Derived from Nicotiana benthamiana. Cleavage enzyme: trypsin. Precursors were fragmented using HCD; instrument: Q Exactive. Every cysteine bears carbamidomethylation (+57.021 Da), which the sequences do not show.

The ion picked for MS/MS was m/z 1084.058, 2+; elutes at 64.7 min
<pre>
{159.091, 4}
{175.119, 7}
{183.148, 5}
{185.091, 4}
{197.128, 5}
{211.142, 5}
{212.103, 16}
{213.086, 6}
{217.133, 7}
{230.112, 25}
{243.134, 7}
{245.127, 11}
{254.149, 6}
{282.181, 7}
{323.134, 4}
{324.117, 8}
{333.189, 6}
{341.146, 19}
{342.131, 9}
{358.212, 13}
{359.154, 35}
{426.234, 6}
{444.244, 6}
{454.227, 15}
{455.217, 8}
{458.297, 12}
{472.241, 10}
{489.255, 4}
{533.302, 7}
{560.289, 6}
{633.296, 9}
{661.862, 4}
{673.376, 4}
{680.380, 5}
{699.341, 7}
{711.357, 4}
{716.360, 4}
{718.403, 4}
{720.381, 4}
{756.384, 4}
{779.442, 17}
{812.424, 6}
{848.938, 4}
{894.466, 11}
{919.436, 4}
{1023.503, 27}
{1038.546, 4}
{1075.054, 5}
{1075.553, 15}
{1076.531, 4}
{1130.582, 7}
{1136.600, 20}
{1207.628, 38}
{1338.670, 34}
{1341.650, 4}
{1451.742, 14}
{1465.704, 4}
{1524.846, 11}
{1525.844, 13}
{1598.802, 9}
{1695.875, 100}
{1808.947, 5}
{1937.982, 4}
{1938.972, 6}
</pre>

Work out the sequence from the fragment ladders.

Since the precursor at m/z 1084.058 has charge 2+, its neutral mass is 2166.101 Da.

In the y series, reading runs from the C-terminus and begins at water plus a proton (19.018):
y1 175.119: +156.101 = R
y3 333.189: +158.070 = perhaps A + S, or G + T (order unknown)
y5 533.302: +200.113 = perhaps L/I + S, or T + V (order unknown)
y6 680.380: +147.078 = F
y7 779.442: +99.062 = V
y8 894.466: +115.024 = D
y9 1023.503: +129.037 = E
y10 1136.600: +113.097 = L/I
y11 1207.628: +71.028 = A
y12 1338.670: +131.042 = M
y13 1451.742: +113.072 = L/I
y14 1598.802: +147.060 = F
y15 1695.875: +97.073 = P
y16 1808.947: +113.072 = L/I
y17 1937.982: +129.035 = E
Subtracting the last y ion from MH+: 229.13 = perhaps K + T (order unknown)

For the b series, read from the N-terminus and start from a proton (1.007):
b2 230.112: +229.105 = perhaps Q + T (order unknown)
b3 359.154: +129.042 = E
b4 472.241: +113.087 = L/I
b6 716.360: +244.119 = perhaps F + P, or L/I + M (order unknown)

Partial sequence: [229.105 Da]ELPFLMALEDVF[200.113 Da][158.070 Da]R. L stands for leucine or isoleucine, which have the same mass.

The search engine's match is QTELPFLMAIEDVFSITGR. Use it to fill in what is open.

229.105 = QT (calculated 229.106)
200.113 = SI (calculated 200.116)
158.070 = TG (calculated 158.069)
Total: 2166.103 Da calculated, 2166.101 Da from the precursor.

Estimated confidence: 0.99
What each peak is:
ion	m/z
y1	175.119
internal-LP-CO	183.148
internal-LP	211.142
b2-H2O	212.103
b2-NH3	213.086
internal-PF-CO	217.133
b2	230.112
internal-EL	243.134
internal-PF	245.127
y3	333.189
b3-H2O	341.146
b3-NH3	342.131
internal-LPF	358.212
b3	359.154
a4	444.244
b4-H2O	454.227
b4-NH3	455.217
b4	472.241
internal-PFLM	489.255
y5	533.302
y10-NH3(2+)	560.289
internal-PFLMAI	673.376
y6	680.380
b6-NH3	699.341
b6	716.360
y7	779.442
b7-NH3	812.424
y8	894.466
y9	1023.503
precursor-H2O(2+)	1075.054
precursor-NH3(2+)	1075.553
y10	1136.600
y11	1207.628
y12	1338.670
y13	1451.742
y14	1598.802
y15	1695.875
y16	1808.947
y17	1937.982
y17 M+1	1938.972